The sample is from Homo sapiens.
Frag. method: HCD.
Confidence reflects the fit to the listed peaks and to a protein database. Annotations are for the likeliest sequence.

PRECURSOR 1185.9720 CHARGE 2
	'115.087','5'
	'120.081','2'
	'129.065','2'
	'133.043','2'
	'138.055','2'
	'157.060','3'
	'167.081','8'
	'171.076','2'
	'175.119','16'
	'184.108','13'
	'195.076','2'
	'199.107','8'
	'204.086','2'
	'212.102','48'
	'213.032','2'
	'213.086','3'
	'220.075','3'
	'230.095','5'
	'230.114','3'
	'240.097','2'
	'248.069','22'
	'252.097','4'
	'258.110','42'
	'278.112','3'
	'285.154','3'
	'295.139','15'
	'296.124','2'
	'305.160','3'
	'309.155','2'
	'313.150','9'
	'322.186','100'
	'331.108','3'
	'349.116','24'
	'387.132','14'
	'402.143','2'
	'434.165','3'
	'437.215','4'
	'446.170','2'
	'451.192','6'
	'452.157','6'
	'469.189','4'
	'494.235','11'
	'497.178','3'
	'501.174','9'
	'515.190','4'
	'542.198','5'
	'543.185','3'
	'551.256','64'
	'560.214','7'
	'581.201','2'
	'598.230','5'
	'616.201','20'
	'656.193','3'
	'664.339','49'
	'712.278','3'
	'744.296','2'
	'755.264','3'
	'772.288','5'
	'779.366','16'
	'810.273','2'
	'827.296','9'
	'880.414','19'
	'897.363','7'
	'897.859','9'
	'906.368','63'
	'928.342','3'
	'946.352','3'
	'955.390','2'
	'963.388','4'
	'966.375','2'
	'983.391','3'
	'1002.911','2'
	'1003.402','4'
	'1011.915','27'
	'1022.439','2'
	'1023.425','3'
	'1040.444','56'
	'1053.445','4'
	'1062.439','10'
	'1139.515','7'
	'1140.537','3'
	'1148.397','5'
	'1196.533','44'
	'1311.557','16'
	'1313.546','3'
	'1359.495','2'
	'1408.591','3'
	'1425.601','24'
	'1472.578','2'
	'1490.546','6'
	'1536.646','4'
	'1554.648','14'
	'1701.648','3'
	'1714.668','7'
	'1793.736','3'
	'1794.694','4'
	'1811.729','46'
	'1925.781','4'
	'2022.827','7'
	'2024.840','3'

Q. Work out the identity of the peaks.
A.
* 175.12 = y1
* 322.19 = y2
* 437.22 = y3
* 494.24 = y4
* 551.26 = y5
* 664.34 = y6
* 779.37 = y7
* 880.41 = y8
* 1040.44 = y9
* 1139.52 = y10
* 1196.53 = y11
* 1311.56 = y12
* 1425.60 = y13
* 1554.65 = y14
* 1714.67 = y15
* 1811.73 = y16
* 906.37 = y16²⁺
* 1925.78 = y17
* 963.39 = y17²⁺
* 2022.83 = y18
* 1011.92 = y18²⁺
* 1062.44 = y19²⁺
* 248.07 = b2
* 349.12 = b3
* 446.17 = b4
* 560.21 = b5
* 305.16 = y2-NH3
* 1022.44 = y9-H2O
* 1023.43 = y9-NH3
* 1536.65 = y14-H2O
* 1794.69 = y16-NH3
* 897.36 = y16-H2O²⁺
* 897.86 = y16-NH3²⁺
* 1002.91 = y18-H2O²⁺
* 1003.40 = y18-NH3²⁺
* 331.11 = b3-H2O
* 542.20 = b5-H2O
* 543.19 = b5-NH3
* 220.08 = a2
* 184.11 = PN-CO internal
* 199.11 = TP internal
* 212.10 = PN internal
* 295.14 = TPN-H2O internal
* 309.16 = PNP internal
* 313.15 = TPN internal
* 387.13 = PC[Carbamidomethyl]E internal
* 469.19 = PNPC[Carbamidomethyl] internal
* 501.17 = NPC[Carbamidomethyl]E internal
* 598.23 = PNPC[Carbamidomethyl]E internal
* 616.20 = PC[Carbamidomethyl]END internal
* 120.08 = imm F
* 133.04 = imm C(cam)

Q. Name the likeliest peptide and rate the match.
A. SC[Carbamidomethyl]TPNPC[Carbamidomethyl]ENDGVC[Carbamidomethyl]TDIGGDFR
Conf.: 99%
Also possible: -

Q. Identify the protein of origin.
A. Protein delta homolog 1 (DLK1, P80370), residues 173 to 193.